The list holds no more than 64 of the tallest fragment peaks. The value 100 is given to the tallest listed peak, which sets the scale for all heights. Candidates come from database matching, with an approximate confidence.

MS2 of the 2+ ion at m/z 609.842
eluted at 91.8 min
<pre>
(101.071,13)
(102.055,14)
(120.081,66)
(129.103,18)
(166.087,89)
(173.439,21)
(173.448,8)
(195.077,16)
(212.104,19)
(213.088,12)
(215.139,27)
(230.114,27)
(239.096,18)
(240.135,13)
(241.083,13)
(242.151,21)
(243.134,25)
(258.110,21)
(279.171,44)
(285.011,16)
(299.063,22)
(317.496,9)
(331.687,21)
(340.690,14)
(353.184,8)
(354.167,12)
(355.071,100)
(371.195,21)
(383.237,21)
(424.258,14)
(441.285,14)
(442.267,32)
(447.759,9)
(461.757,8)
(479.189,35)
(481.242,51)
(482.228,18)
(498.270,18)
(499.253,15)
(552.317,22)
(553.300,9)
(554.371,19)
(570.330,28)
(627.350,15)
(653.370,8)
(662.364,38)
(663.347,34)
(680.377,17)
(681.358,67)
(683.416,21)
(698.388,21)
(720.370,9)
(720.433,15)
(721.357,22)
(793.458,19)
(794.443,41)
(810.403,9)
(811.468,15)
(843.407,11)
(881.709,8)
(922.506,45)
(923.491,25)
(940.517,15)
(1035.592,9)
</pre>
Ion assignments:
y1 166.087
y2 279.171
y6 720.433
b2 258.110
b3 371.195
b4 499.253
b5 627.350
b6 698.388
b7 811.468
b8 940.517
b2-NH3 241.083
b3-H2O 353.184
b3-NH3 354.167
b4-H2O 481.242
b4-NH3 482.228
b6-H2O 680.377
b6-NH3 681.358
b6-H2O(2+) 340.690
b7-H2O 793.458
b7-NH3 794.443
b8-H2O 922.506
b8-NH3 923.491
b8-H2O(2+) 461.757
b9-H2O 1035.592
a1 101.071
a2 230.114
internal-EI-CO 215.139
internal-IQ 242.151
internal-EI 243.134
internal-IQKA 441.285
internal-KAIE 442.267
E immonium 102.055
F immonium 120.081
Possible identities:
* QEIQKAIELF (firm)
Modified residues: none
Molecular formula: C56H91N13O17
Cleavages seen: 8 of 9
Observed mass: 1217.669 Da

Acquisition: Taxon: Homo sapiens. Prep note: protease digestion skipped. For these measurements the instrument was Orbitrap Fusion.